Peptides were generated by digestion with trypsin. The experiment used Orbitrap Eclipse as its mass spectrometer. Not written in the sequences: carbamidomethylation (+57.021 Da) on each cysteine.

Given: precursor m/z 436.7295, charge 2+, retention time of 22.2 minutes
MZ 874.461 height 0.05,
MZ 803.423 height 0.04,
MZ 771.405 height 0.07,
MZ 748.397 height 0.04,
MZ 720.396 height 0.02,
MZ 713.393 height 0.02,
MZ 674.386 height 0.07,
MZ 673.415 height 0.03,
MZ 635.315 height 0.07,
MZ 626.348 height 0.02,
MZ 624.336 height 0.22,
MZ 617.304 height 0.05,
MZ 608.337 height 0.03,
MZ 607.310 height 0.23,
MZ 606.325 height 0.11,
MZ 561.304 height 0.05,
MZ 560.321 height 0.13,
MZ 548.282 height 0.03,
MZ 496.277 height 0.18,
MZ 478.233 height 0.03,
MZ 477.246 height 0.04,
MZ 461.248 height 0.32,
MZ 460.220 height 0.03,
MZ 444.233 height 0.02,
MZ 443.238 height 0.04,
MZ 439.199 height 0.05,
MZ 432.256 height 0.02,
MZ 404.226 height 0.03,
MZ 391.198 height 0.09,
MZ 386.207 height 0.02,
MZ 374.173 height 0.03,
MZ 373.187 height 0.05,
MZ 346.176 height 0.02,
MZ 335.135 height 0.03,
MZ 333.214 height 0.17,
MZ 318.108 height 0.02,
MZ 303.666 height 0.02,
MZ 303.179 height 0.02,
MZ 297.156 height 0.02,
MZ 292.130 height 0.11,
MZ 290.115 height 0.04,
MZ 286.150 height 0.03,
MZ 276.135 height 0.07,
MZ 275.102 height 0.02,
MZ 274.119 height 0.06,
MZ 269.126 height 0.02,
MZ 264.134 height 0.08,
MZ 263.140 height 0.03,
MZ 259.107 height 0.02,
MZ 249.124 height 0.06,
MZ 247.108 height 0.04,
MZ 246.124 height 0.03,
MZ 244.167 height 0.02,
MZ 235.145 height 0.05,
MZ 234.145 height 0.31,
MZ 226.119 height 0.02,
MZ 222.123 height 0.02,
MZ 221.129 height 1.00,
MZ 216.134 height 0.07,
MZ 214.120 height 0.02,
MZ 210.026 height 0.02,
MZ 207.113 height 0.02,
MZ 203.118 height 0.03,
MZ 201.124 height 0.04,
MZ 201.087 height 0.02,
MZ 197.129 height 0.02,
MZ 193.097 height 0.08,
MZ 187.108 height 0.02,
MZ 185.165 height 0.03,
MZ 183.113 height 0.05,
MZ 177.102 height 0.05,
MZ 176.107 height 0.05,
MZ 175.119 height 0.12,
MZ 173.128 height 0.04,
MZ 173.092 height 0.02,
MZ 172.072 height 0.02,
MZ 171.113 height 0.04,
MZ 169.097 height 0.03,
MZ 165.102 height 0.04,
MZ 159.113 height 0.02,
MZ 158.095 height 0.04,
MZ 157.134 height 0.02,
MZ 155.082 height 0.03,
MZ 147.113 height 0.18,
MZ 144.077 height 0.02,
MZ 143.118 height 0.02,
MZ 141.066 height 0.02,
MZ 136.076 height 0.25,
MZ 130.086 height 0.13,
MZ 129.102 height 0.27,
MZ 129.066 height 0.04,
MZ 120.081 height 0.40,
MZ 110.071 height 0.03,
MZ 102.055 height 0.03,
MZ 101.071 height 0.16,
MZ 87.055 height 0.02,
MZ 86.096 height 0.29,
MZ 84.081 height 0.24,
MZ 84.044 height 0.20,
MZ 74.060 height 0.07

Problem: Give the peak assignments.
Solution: a1 = 74.060, Q-NH3 immonium = 84.044, K-NH3 immonium = 84.081, Q immonium = 101.071, F immonium = 120.081, y1-H2O = 129.102, y1-NH3 = 130.086, Y immonium = 136.076, y1 = 147.113, internal VS-CO = 159.113, internal VS-H2O = 169.097, internal VS = 187.108, y2-H2O = 216.134, a2 = 221.129, y2 = 234.145, internal YV-CO = 235.145, b2 = 249.124, internal YV = 263.140, internal QY-CO = 264.134, internal FQ = 276.135, internal QY = 292.130, y5-H2O++ = 303.666, y3 = 333.214, y6++ = 386.207, internal QYV = 391.198, internal FQY = 439.199, internal QYVS = 478.233, y4 = 496.277, y5-H2O = 606.325, y5-NH3 = 607.310, y5 = 624.336, y6 = 771.405

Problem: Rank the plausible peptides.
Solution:
  TFQYVSK 99%
Likely also present: VNGYAEIEREK (3+), giving b2 = 214.120, y3 = 432.256, y4 = 561.304, y5 = 674.386, y6 = 803.423, y7 = 874.461